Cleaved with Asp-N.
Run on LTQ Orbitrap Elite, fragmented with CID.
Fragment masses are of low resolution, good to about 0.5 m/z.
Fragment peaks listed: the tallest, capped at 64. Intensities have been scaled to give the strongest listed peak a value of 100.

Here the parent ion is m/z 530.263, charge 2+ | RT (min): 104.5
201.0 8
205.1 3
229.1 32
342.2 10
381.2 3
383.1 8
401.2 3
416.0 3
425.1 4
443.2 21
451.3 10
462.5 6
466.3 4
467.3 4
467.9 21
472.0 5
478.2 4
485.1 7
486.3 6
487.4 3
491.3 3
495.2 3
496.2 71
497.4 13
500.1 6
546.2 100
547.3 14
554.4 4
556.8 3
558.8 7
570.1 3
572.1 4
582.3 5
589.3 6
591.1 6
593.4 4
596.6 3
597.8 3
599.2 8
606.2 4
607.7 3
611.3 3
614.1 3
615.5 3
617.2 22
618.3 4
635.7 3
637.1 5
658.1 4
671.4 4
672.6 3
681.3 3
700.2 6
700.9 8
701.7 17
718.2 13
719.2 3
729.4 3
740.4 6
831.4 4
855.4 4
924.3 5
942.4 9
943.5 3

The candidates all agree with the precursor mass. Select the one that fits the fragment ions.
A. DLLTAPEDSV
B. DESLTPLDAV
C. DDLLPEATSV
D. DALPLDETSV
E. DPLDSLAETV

A = DLLTAPEDSV.

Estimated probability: 99%
Assignments: 201.0 = a2, 205.1 = y2, 229.1 = b2, 342.2 = b3, 425.1 = b4-H2O, 443.2 = b4, 496.2 = b5-H2O, 497.4 = b5-H2O M+1, 546.2 = y5, 547.3 = y5 M+1, 593.4 = b6-H2O, 599.2 = y6-H2O, 611.3 = b6, 617.2 = y6, 618.3 = y6 M+1, 700.2 = y7-H2O, 718.2 = y7, 719.2 = y7 M+1, 740.4 = b7, 831.4 = y8, 855.4 = b8, 924.3 = b9-H2O, 942.4 = b9, 943.5 = b9 M+1